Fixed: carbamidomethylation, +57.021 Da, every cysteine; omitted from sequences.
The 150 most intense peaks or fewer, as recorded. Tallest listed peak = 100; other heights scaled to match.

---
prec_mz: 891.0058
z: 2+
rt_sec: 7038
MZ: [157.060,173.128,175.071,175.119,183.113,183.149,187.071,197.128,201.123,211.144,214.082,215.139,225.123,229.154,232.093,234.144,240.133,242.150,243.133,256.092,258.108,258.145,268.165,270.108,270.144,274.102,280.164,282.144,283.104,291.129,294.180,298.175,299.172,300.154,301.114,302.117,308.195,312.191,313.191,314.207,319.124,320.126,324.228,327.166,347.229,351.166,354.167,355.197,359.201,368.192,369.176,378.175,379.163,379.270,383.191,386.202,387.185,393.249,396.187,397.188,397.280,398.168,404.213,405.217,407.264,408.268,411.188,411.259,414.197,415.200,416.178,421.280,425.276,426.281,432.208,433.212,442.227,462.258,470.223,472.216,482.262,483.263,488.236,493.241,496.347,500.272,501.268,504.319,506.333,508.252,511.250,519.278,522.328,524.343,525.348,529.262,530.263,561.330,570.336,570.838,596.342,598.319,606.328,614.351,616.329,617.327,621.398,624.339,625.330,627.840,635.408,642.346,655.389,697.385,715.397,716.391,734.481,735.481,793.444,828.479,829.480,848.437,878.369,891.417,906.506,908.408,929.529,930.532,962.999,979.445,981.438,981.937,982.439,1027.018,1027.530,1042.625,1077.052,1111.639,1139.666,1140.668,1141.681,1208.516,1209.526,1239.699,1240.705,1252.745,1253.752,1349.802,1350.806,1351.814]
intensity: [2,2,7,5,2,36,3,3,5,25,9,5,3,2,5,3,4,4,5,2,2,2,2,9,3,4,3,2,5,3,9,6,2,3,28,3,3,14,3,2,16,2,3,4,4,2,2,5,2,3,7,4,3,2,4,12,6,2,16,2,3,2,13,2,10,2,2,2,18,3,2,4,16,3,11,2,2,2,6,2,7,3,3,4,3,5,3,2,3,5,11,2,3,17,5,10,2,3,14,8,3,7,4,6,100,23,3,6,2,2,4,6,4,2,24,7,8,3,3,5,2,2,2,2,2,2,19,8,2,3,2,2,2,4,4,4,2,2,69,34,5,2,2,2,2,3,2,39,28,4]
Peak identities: y2 +SK (234.144); y3 +L (347.229); y4 +D (462.258); y5 +G (519.278); y6 +P (616.329); y7 +V (715.397); y8 +I (828.479); y9 +T (929.529); y11 +PI (1139.666); y11(2+) (570.336); y12 +I (1252.745); y13 +P (1349.802); b2 +SS (175.071); b3 +G (232.093); b4 +S (319.124); b5 +L (432.208); b6 +P (529.262); b7 +I (642.346); y5-H2O (501.268); y6-H2O (598.319); y7-H2O (697.385); y11-H2O(2+) (561.330); b2-H2O (157.060); b3-H2O (214.082); b4-H2O (301.114); b5-H2O (414.197); b6-H2O (511.250); b7-H2O (624.339); a4 (291.129); a5 (404.213); a7 (614.351); internal SL-CO (173.128); internal SL-H2O (183.113); internal LP-CO (183.149); internal VP (197.128); internal SL (201.123); internal LP (211.144); internal IT (215.139); internal GSL-H2O (240.133); internal GSL (258.145); internal PGD (270.108); internal SLP-H2O (280.164); internal PIT-H2O (294.180); internal SLP (298.175); internal PIP (308.195); internal PIT (312.191); internal TIV (314.207); internal LPI (324.228); internal GSLP (355.197); internal VPGD (369.176); internal PGDL (383.191); internal SLPI (411.259); internal LPIP (421.280); internal IPIT (425.276); internal PGDLS (470.223); internal PIPIT (522.328); internal PITIV (524.343); internal PITIVP (621.398); internal PIPITI (635.408); b4-H2O iso1 (302.117); b4 iso1 (320.126); a5 iso1 (405.217); b5-H2O iso1 (415.200); internal IPIT iso1 (426.281); b5 iso1 (433.212); internal PITIV iso1 (525.348); b6 iso1 (530.263); y11(2+) iso1 (570.838); y6 iso1 (617.327); y8 iso1 (829.480); y9 iso1 (930.532); y11 iso1 (1140.668); y11 iso2 (1141.681); y12 iso1 (1253.752); y13 iso1 (1350.806); y13 iso2 (1351.814)
Candidate peptides:
  SSGSLPIPITIVPGDLSK [secure, 99%]
Elemental formula: C80H137N19O26
Theoretical neutral mass: 1779.9982 Da
Precursor error: -0.7 ppm
Cleavages seen: 14 of 17
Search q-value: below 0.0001
Species: Ruegeria pomeroyi
Observed mass: 1779.997 Da

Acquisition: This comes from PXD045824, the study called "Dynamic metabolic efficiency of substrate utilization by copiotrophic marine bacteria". Species listed for the study: Alteromonas macleodii and Ruegeria pomeroyi DSS-3. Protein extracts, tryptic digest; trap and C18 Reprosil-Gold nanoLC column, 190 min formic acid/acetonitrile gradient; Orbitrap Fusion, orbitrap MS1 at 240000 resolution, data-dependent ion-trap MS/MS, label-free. Digestion: trypsin. Spectra were acquired on Orbitrap Fusion.